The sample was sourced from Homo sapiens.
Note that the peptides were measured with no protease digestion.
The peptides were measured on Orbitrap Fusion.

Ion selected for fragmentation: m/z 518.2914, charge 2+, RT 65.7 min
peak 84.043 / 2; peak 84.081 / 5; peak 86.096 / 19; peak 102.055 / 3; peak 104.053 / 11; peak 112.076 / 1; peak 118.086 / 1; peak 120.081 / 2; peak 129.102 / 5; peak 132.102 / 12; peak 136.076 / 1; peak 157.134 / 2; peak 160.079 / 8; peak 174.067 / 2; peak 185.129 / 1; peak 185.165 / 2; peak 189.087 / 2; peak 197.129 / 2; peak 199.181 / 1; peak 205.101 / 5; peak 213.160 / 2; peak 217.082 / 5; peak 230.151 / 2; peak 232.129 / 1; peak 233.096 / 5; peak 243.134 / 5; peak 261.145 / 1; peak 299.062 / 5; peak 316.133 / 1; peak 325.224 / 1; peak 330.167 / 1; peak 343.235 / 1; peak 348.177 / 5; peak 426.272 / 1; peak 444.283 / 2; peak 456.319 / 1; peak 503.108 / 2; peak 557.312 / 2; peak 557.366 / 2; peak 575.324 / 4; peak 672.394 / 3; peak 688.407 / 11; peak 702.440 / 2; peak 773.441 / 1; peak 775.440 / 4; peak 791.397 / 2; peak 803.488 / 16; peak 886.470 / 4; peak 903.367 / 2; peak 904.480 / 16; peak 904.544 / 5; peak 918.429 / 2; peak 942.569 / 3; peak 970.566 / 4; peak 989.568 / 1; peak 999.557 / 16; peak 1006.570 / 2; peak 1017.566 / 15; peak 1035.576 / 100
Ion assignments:
y1 +L	132.10
y2 +E	261.15
y3 +S	348.18
y6 +KLI	702.44
y7 +T	803.49
y8 +T	904.54
b2 +MT	233.10
b5 +TKL	575.32
b6 +I	688.41
b7 +S	775.44
b8 +E	904.48
y2-H2O	243.13
y3-H2O	330.17
b3-H2O	316.13
b5-H2O	557.31
b8-H2O	886.47
a2	205.10
prec	1035.58
int TKL-H2O	325.22
int TKL	343.24
int TTKL	444.28
int TKLI	456.32
Imm-E-H2O	84.04
Imm-K-NH3	84.08
Imm-L/I	86.10
Imm-E	102.06
Imm-M	104.05
Candidate peptides:
#1 MTTKLISEL (0.99)
PTMs: none | Monoisotopic mass: 1034.5682 Da | Bond coverage: 7 of 8 | Protein: Telomere-associated protein RIF1 (RIF1, Q5UIP0) | Residues: 229-237 | Organism: Homo sapiens